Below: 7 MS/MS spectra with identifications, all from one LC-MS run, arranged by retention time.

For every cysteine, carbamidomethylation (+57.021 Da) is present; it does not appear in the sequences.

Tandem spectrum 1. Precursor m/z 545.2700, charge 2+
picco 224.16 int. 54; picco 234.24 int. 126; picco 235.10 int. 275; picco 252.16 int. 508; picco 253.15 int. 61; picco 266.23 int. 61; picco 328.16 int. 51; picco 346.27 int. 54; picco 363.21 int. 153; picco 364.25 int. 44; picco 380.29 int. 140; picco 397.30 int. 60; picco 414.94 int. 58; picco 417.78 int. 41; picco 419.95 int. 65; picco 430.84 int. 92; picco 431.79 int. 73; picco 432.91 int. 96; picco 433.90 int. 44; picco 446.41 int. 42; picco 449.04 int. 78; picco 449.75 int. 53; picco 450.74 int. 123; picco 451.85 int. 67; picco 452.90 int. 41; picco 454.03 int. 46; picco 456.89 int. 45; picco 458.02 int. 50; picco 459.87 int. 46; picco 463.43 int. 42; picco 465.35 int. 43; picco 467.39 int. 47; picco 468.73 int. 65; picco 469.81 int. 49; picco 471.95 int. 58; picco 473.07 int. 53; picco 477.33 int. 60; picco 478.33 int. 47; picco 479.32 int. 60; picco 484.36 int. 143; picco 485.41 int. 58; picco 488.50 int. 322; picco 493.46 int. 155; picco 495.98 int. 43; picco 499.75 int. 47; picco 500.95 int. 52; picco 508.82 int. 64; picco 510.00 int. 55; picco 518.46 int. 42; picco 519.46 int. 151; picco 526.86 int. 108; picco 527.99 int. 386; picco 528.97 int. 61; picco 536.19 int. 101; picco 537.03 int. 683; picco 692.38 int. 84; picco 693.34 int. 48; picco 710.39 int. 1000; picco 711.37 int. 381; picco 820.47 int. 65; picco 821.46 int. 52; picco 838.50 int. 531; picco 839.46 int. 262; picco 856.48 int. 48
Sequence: NHKPESYSK - 99%
Chemical formula: C47H72N14O16
Explained intensity: 51%
Bonds covered: 7 of 8
Measured neutral mass: 1088.525 Da
Stretches of unproven order: S8-K9
Explained peaks: 224.16 [a2]; 234.24 [y2]; 235.10 [b2-17]; 252.16 [b2]; 363.21 [b3-17]; 364.25 [b3-17 13C]; 380.29 [b3]; 397.30 [y3]; 477.33 [b4]; 484.36 [y4]; 485.41 [y4 13C]; 488.50 [y8^2]; 536.19 [parent-18^2]; 692.38 [y6-18]; 710.39 [y6]; 711.37 [y6 13C]; 820.47 [y7-18]; 838.50 [y7]; 856.48 [b7]

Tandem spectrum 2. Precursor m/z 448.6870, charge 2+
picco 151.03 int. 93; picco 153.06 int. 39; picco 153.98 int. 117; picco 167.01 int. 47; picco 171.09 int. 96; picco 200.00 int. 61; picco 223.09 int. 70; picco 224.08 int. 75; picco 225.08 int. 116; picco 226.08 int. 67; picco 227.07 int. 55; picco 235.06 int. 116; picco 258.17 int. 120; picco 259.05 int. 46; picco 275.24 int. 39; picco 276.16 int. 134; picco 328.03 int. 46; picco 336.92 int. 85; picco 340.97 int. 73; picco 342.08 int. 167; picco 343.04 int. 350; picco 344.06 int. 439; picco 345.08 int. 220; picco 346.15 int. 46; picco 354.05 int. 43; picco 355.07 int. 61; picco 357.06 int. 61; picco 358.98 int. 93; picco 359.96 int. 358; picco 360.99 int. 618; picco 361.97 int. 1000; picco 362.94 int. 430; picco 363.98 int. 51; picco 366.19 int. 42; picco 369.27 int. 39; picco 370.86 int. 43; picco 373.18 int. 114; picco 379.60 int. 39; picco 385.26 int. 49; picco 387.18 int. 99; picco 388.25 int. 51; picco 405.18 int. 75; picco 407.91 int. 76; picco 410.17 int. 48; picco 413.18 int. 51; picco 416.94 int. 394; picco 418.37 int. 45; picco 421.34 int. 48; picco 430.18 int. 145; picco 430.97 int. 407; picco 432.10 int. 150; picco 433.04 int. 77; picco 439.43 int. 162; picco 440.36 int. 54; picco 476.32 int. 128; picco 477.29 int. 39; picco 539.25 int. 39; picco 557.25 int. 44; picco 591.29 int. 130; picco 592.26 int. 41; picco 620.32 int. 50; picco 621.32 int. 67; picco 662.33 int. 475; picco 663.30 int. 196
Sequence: SM[Oxidation]ADAEEK - 90%
Chemical formula: C34H57N9O17S
Explained intensity: 18%
Bonds covered: 5 of 7
Measured neutral mass: 895.359 Da
Stretches of unproven order: S1-M2, E7-K8
Explained peaks: 235.06 [b2]; 258.17 [y2-18]; 276.16 [y2]; 387.18 [y3-18]; 405.18 [y3]; 476.32 [y4]; 477.29 [y4 13C]; 591.29 [y5]; 592.26 [y5 13C]; 621.32 [b6]; 662.33 [y6]; 663.30 [y6 13C]

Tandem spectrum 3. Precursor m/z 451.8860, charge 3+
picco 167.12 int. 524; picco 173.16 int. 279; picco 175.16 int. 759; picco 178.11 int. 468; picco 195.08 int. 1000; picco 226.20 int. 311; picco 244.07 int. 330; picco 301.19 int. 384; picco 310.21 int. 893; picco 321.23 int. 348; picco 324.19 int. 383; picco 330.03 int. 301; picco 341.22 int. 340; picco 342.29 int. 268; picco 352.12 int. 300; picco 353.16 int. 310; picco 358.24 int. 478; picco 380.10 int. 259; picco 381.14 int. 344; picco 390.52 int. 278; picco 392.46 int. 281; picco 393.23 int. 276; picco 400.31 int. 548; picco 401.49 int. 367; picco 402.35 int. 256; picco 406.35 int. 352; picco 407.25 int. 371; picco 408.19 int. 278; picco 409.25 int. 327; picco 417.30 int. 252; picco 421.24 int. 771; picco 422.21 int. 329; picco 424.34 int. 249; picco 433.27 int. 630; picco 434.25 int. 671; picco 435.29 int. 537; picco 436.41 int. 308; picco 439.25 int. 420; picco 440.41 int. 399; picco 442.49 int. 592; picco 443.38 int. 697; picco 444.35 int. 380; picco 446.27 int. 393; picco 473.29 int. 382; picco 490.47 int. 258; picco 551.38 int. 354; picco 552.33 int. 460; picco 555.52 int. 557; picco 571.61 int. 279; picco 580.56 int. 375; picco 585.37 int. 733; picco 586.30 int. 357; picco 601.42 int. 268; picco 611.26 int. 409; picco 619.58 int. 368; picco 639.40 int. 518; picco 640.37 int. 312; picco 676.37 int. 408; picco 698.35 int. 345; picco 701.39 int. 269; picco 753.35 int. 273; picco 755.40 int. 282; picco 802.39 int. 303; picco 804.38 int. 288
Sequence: GHYDKNSIEYK - 99%
Chemical formula: C60H88N16O20
Explained intensity: 24%
Bonds covered: 7 of 10
Measured neutral mass: 1352.636 Da
Stretches of unproven order: G1-H2, Y3-D4, Y10-K11
Explained peaks: 167.12 [a2]; 195.08 [b2]; 301.19 [b5^2]; 310.21 [y2]; 358.24 [b6^2 or b3]; 439.25 [y3]; 473.29 [b4]; 552.33 [y4]; 580.56 [y9^2]; 601.42 [b5]; 639.40 [y5]; 753.35 [y6]; 802.39 [b7]

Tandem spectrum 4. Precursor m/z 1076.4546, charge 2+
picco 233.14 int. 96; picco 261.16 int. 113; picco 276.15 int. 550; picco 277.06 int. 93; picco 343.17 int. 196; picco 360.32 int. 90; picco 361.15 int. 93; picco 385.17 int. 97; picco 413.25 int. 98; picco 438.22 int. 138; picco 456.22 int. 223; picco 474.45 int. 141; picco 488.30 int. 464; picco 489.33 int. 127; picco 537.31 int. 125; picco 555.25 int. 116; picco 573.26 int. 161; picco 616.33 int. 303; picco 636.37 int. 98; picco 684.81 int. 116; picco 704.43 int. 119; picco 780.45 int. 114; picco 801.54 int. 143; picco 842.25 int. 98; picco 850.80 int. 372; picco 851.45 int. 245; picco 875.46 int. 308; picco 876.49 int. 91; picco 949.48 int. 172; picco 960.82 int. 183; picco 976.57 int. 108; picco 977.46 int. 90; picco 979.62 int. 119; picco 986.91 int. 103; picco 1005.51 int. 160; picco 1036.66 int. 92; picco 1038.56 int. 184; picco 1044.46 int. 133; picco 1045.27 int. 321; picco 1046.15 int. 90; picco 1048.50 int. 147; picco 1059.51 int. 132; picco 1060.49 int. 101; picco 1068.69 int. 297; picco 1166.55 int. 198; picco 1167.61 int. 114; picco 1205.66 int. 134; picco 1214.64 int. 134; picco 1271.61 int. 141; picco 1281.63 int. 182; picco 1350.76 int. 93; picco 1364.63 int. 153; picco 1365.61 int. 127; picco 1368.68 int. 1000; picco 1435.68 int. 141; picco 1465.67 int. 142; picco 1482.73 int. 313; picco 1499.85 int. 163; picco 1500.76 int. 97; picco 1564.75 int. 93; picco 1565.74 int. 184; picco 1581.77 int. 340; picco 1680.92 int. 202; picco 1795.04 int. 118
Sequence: MTYQEAM[Oxidation]DQYGSDKPDTR - 98%
Chemical formula: C88H134N24O35S2
Explained intensity: 24%
Bonds covered: 8 of 17
Measured neutral mass: 2150.895 Da
Stretches of unproven order: M1-T2, Y3-M7, G11-D13, P15-D16, T17-R18
Explained peaks: 233.14 [b2]; 276.15 [y2]; 488.30 [y4]; 489.33 [y4 13C]; 616.33 [y5]; 636.37 [b5-17]; 875.46 [y8]; 876.49 [y8 13C]; 1038.56 [y9]; 1166.55 [y10]; 1167.61 [y10 13C]; 1281.63 [y11]

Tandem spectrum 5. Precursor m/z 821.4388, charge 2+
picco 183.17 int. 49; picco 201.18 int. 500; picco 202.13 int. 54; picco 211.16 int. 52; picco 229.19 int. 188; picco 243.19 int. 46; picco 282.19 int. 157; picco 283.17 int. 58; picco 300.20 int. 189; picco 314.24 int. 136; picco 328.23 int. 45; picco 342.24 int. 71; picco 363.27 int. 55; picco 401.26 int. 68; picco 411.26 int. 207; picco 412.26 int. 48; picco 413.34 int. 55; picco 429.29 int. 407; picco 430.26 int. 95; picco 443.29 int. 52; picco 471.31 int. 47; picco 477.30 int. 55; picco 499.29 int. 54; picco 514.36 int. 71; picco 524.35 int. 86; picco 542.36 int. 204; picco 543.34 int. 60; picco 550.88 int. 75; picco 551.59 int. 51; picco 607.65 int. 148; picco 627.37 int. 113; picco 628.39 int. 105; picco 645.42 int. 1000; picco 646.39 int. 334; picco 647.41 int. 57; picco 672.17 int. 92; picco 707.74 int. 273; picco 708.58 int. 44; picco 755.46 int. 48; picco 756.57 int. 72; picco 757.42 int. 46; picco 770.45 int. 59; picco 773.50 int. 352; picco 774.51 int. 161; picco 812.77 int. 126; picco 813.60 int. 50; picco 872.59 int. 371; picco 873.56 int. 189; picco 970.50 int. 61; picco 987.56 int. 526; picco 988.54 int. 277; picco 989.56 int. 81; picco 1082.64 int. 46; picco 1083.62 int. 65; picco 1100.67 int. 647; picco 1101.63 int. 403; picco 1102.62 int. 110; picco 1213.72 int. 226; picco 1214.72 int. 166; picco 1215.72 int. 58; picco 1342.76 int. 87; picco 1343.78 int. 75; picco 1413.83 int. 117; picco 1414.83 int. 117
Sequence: GELELLEAVNQALDK - 90%
Chemical formula: C71H120N18O26
Explained intensity: 48%
Bonds covered: 4 of 14
Measured neutral mass: 1640.863 Da
Stretches of unproven order: G1-L3, E7-K15
Explained peaks: 282.19 [b3-18]; 300.20 [b3]; 401.26 [a4]; 411.26 [b4-18]; 429.29 [b4]; 430.26 [b4 13C]; 514.36 [a5]; 524.35 [b5-18]; 542.36 [b5]; 543.34 [b5 13C]; 550.88 [y10^2]; 607.65 [y11^2]; 627.37 [a6]; 672.17 [y12^2]; 756.57 [a7]; 770.45 [y7-17]; 812.77 [parent-18^2]; 970.50 [y9-17]; 987.56 [y9]; 988.54 [y9 13C]; 1082.64 [y10-18]; 1083.62 [y10-17]; 1100.67 [y10]; 1101.63 [y10 13C]; 1213.72 [y11]; 1214.72 [y11 13C]; 1342.76 [y12]; 1343.78 [y12 13C]

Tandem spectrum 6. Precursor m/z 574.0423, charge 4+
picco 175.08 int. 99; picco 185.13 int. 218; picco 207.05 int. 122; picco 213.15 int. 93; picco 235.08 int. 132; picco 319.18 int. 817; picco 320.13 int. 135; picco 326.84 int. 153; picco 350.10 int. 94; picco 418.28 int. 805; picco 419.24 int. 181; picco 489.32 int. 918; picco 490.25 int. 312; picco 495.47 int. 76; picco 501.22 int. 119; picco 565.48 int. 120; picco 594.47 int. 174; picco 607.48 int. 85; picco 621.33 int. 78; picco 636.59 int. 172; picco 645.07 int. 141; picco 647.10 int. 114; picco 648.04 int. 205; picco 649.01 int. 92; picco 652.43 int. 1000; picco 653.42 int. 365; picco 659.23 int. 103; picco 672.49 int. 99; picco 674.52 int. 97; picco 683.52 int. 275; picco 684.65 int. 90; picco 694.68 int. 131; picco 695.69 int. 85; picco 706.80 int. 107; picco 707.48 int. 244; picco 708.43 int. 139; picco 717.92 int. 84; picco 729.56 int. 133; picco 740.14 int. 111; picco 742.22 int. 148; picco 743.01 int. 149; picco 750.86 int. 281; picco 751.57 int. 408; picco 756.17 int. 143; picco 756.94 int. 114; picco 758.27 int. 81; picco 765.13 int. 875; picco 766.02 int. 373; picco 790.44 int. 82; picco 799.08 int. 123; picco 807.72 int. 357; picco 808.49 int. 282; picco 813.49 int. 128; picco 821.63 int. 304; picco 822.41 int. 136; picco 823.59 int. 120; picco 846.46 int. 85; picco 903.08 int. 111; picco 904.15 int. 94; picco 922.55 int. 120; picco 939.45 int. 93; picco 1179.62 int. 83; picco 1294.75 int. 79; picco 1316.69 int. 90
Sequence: LVEDHITNKEDAYIYAVGSR - 99%
Chemical formula: C101H157N27O34
Explained intensity: 59%
Bonds covered: 13 of 19
Measured neutral mass: 2292.140 Da
Stretches of unproven order: L1-V2, E3-H5, T7-N8, K9-E10, G18-S19
Explained peaks: 175.08 [y1]; 185.13 [a2]; 213.15 [b2]; 319.18 [y3]; 326.84 [y6^2]; 418.28 [y4]; 419.24 [y4 13C]; 489.32 [y5]; 490.25 [y5 13C]; 594.47 [b5]; 648.04 [b11^2]; 652.43 [y6]; 653.42 [y6 13C]; 674.52 [b12-18^2]; 683.52 [b12^2]; 694.68 [y18^3]; 707.48 [b6]; 708.43 [b6 13C]; 765.13 [b13^2]; 790.44 [b7-18]; 821.63 [b14^2]; 903.08 [b15^2]; 922.55 [b8]; 1179.62 [b10]; 1294.75 [b11]

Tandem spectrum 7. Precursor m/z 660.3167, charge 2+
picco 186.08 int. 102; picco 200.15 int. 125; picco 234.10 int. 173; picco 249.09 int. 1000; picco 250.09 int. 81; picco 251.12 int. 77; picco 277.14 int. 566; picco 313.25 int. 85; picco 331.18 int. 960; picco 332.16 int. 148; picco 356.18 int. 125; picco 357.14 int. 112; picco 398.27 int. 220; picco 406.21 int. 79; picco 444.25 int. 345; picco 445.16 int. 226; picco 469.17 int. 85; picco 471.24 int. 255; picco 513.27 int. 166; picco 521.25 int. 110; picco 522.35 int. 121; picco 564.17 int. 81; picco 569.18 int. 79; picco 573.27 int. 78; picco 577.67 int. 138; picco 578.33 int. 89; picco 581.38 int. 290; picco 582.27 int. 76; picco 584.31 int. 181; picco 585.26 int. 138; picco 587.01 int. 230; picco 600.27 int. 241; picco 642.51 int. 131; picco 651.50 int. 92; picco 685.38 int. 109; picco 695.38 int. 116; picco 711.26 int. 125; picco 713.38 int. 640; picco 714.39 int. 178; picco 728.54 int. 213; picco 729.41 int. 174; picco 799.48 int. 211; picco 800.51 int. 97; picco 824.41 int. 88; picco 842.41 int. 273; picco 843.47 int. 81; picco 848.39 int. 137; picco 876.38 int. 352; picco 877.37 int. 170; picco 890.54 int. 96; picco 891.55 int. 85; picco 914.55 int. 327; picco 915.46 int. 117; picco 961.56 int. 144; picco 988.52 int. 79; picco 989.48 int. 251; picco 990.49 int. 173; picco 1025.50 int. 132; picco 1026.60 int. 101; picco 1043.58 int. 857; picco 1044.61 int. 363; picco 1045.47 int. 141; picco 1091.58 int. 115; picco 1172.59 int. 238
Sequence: FEEDAFHLPSK - 99%
Chemical formula: C61H86N14O19
Explained intensity: 60%
Bonds covered: 9 of 10
Measured neutral mass: 1318.619 Da
Stretches of unproven order: S10-K11
Explained peaks: 234.10 [y2]; 249.09 [a2]; 277.14 [b2]; 313.25 [y3-18]; 331.18 [y3]; 406.21 [b3]; 444.25 [y4]; 521.25 [b4]; 522.35 [y9^2]; 581.38 [y5]; 582.27 [y5 13C]; 587.01 [y10^2]; 651.50 [parent-18^2]; 728.54 [y6]; 799.48 [y7]; 800.51 [y7 13C]; 848.39 [a7]; 876.38 [b7]; 877.37 [b7 13C]; 914.55 [y8]; 915.46 [y8 13C]; 989.48 [b8]; 990.49 [b8 13C]; 1025.50 [y9-18]; 1026.60 [y9-18 13C]; 1043.58 [y9]; 1044.61 [y9 13C]; 1172.59 [y10]

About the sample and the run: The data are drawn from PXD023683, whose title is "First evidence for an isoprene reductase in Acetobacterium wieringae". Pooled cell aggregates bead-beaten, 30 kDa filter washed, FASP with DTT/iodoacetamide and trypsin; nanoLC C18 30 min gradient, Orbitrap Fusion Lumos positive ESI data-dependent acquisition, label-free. Conditions of this sample: organism: enrichment culture (Acetobacterium wieringae and Comamonas sp.); material: cells; medium: H2/bicarbonate minimal medium; treatment: isoprene; time: 10 days. Digestion of the proteins employed trypsin. Tandem mass spectra were obtained on Orbitrap Fusion Lumos by means of HCD fragmentation. Expect fragment mass errors of up to 0.5 m/z.